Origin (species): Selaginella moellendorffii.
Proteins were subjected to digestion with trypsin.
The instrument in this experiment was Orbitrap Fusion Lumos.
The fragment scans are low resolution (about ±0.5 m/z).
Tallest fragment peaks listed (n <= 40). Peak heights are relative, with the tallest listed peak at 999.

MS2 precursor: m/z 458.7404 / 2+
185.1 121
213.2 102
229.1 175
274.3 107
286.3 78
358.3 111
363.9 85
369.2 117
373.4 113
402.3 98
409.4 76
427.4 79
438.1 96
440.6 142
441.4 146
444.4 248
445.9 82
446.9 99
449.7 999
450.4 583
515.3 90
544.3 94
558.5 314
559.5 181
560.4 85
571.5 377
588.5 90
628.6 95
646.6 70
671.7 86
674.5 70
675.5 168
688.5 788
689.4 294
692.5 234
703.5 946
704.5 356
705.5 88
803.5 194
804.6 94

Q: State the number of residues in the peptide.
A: Number of residues: 8.

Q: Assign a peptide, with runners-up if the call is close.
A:
1) LDEDAVVR, firm

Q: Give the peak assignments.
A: 229.1 b2, 274.3 y2, 358.3 b3, 373.4 y3, 402.3 y7++, 427.4 y4-NH3, 444.4 y4, 449.7 prec-H2O++, 544.3 b5, 559.5 y5, 560.4 y5 isotope, 688.5 y6, 689.4 y6 isotope, 803.5 y7, 804.6 y7 isotope